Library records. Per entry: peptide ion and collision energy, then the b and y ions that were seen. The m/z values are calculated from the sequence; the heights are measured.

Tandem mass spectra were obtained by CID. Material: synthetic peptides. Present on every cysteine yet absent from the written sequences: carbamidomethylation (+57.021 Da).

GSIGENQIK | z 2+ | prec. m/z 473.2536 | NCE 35
147.11;7.0 y1
258.14;8.0 b3
260.20;7.0 y2
315.17;10.0 b4
316.17;2.0 y5++
344.68;1.0 y6++
388.26;9.0 y3
401.23;96.0 y7++
444.21;12.0 b5
502.30;20.0 y4
558.25;3.0 b6
631.34;22.0 y5
686.31;3.0 b7
688.36;100.0 y6
799.39;16.0 b8
801.45;6.0 y7

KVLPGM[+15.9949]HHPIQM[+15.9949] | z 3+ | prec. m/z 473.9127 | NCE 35
166.05;12.0 y1
294.11;9.0 y2
341.25;2.0 b3
390.22;2.0 b7++
407.20;2.0 y3
438.31;3.0 b4
458.74;25.0 b8++
463.20;58.0 y7++
491.72;2.0 y8++
495.33;1.0 b5
504.25;10.0 y4
507.27;3.0 b9++
540.24;14.0 y9++
563.81;35.0 b10++
596.78;15.0 y10++
627.84;100.0 b11++
641.31;2.0 y5
642.36;2.0 b6
646.32;36.0 y11++
778.37;1.0 y6
779.42;2.0 b7
916.48;2.0 b8

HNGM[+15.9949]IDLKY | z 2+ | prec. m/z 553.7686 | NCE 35
182.08;7.0 y1
252.11;13.0 b2
310.18;17.0 y2
342.64;3.0 b6++
399.18;2.0 b7++
423.26;71.0 y3
428.22;2.0 y7++
456.17;7.0 b4
463.23;15.0 b8++
538.29;5.0 y4
569.25;8.0 b5
651.37;2.0 y5
684.28;100.0 b6
797.36;97.0 b7
798.41;26.0 y6
855.43;16.0 y7
925.46;13.0 b8
969.47;16.0 y8

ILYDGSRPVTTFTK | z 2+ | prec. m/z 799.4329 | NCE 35
248.16;13.0 y2
395.23;17.4 y3
496.28;13.0 y4
505.27;13.0 b4
518.79;4.3 y9++
547.30;95.7 y10++
551.80;8.7 b10++
597.32;30.4 y5
602.32;8.7 b11++
604.82;17.4 y11++
649.32;4.3 b6
675.86;8.7 b12++
686.35;100.0 y12++
696.39;8.7 y6
726.38;13.0 b13++
742.89;65.2 y13++
793.45;17.4 y7
805.42;21.7 b7
949.55;8.7 y8
1001.54;39.1 b9
1036.58;13.0 y9
1093.60;65.2 y10
1102.59;34.8 b10
1203.64;34.8 b11
1208.63;43.5 y11
1350.71;65.2 b12
1371.69;52.2 y12
1451.75;43.5 b13

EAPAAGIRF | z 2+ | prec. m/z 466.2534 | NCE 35
166.09;2.0 y1
201.09;6.0 b2
322.19;2.0 y2
366.21;100.0 y7++
369.18;2.0 b4
383.71;7.0 b8++
435.27;1.0 y3
440.21;4.0 b5
492.29;5.0 y4
563.33;2.0 y5
610.32;2.0 b7
731.42;15.0 y7
766.42;4.0 b8

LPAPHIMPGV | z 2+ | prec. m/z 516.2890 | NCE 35
211.14;3.0 b2
272.16;72.0 y3
282.18;2.0 b3
380.71;2.0 b7++
403.20;22.0 y4
411.22;2.0 y8++
429.24;4.0 b8++
457.75;12.0 b9++
459.75;26.0 y9++
629.38;18.0 b6
750.40;5.0 y7
760.42;100.0 b7
821.43;6.0 y8
914.49;3.0 b9
918.49;2.0 y9